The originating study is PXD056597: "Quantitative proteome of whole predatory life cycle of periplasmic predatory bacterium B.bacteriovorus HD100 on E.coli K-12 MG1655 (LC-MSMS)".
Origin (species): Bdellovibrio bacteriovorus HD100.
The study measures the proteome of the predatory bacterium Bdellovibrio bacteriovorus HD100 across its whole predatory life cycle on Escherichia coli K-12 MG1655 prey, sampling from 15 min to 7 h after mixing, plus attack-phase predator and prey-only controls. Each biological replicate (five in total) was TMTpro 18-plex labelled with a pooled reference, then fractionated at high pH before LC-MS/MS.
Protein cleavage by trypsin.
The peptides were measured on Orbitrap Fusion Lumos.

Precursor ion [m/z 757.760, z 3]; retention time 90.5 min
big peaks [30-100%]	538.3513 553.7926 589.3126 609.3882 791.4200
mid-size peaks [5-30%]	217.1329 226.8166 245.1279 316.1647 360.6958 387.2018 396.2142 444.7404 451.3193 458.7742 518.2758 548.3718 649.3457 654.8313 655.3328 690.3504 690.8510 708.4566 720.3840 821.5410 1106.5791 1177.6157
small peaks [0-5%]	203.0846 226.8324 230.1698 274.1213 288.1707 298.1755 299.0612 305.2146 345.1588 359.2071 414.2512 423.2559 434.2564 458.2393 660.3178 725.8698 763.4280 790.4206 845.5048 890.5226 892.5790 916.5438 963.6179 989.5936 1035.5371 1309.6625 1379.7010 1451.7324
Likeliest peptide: [TMTpro]-ESQAAPFAAMAALVASK[TMTpro]
Chance of being right: 0.99
Modified residues: a TMTpro tag on the N-terminus and a TMTpro tag on K17 | Theoretical neutral mass: 2270.2590 Da | Matched intensity: 54% | Bond coverage: 14 of 16 | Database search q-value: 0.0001 | Source protein: Xanthine dehydrogenase, C-terminal subunit (xdhB, Q6MJY2) | Order taken from the database: S2-Q3, P6-F7
Fragment annotation:
  203.0846 internal AM
  217.1329 internal PF-28
  245.1279 internal PF
  274.1213 internal AAM
  305.2146 cleaved tag
  316.1647 internal APF
  345.1588 internal AAMA
  387.2018 internal AAPF
  434.2564 b1
  451.3193 y1
  538.3513 y2
  609.3882 y3
  649.3457 b3
  708.4566 y4
  720.3840 b4
  763.4280 a5
  791.4200 b5
  821.5410 y5
  892.5790 y6
  963.6179 y7
  1035.5371 b7
  1106.5791 b8
  1177.6157 b9
  1379.7010 b11